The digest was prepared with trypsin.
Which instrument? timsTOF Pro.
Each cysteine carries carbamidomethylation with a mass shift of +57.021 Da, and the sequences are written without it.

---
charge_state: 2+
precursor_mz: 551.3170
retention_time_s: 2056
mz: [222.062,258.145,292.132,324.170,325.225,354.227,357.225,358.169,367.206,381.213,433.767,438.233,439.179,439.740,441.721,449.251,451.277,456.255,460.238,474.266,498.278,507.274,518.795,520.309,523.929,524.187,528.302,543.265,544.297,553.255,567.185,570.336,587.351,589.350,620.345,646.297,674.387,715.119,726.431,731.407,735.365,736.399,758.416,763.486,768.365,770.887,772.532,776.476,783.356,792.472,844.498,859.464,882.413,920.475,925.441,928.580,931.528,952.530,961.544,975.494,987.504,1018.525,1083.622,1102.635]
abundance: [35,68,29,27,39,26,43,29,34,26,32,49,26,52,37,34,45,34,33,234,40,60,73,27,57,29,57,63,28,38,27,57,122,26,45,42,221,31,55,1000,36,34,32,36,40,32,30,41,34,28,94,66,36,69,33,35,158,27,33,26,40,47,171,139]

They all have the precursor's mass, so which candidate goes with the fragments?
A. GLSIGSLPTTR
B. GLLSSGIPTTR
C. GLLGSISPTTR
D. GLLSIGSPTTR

Select A (GLSIGSLPTTR). Number of matched b and y ions: 7 for A, 4 for B, 4 for C and 3 for D.

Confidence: 0.99
Peak annotations:
y4: 474.266
y5: 587.351
y6: 674.387
y7: 731.407
y8: 844.498
y9: 931.528
b3: 258.145
y4-H2O: 456.255